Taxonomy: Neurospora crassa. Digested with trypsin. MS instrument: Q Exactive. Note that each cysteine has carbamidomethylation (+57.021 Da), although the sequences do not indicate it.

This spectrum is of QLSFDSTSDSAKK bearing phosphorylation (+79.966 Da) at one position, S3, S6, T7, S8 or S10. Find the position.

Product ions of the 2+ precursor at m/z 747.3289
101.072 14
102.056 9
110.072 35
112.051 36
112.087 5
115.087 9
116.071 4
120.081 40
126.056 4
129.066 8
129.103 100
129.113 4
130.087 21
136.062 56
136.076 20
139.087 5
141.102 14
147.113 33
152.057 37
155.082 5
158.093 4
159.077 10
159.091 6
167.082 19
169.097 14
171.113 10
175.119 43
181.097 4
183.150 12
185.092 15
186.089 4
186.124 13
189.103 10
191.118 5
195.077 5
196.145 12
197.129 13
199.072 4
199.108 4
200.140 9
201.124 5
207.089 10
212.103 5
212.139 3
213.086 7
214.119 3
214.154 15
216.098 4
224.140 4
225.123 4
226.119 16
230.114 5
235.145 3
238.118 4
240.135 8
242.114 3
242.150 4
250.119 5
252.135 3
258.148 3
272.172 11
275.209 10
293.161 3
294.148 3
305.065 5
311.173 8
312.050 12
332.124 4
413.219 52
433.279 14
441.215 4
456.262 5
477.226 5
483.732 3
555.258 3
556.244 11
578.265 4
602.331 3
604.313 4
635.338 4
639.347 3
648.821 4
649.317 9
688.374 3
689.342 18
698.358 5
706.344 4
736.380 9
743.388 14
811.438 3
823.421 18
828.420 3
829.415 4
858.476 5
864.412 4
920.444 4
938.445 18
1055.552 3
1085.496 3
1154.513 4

site: S3 | peptide: QLS(ph)FDSTSDSAKK. Putting the modification on S3 matches y8+ at 823.421 and y9+ at 938.445; putting it on S6 does not. Evidence: y7+ at 736.380, y8+ at 823.421 and y9+ at 938.445. Fits S3. Does not fit T7. Fits S3, not S8: y7+ at 736.380, y8+ at 823.421 and y9+ at 938.445.

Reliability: 99%
Labelled peaks:
* 129.10 = y1-H2O+
* 120.08 = imm(F)
* 147.11 = y1+
* 130.09 = y1-NH3+
* 823.42 = y8+
* 938.45 = y9+
* 214.15 = a2+
* 101.07 = a1+
* 433.28 = y4+
* 275.21 = y2+
* 736.38 = y7+
* 311.17 = b3-H3PO4+
* 920.44 = y9-H2O+
* 224.14 = b2-H2O+
* 242.15 = b2+
* 635.34 = y6+
* 225.12 = b2-NH3+